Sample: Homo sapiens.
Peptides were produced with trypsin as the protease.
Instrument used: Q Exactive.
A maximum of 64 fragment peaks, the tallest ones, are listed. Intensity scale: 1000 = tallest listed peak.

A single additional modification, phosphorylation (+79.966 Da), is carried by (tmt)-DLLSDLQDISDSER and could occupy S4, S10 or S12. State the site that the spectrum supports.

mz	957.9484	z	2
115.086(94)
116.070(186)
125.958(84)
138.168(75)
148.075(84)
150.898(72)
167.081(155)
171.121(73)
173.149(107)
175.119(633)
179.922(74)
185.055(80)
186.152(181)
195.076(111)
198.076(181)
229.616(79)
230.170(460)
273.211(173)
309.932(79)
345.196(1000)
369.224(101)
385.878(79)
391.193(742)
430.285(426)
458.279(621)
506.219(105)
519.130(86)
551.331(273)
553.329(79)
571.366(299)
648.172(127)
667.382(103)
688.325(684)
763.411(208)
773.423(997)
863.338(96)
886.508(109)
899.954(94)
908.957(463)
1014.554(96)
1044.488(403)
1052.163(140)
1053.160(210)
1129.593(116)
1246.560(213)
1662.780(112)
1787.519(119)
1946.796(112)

Putting the modification on S10 matches y3 at 391.193 and y4 at 506.219; putting it on S12 does not. Putting the modification on S10 matches b5 at 773.423, b6 at 886.508 and b8 at 1129.593; putting it on S4 does not. The site is S10, and the peptide is written (tmt)-DLLSDLQDIS(ph)DSER.

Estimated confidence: confident, 99%
Fragment assignments:
175.12,y1
230.17,intact tag
345.20,b1
391.19,y3
430.29,a2
458.28,b2
506.22,y4
571.37,b3
688.33,y6-H3PO4
773.42,b5
886.51,b6
908.96,precursor-H3PO4++
1044.49,y9-H3PO4
1129.59,b8
1246.56,y11-H3PO4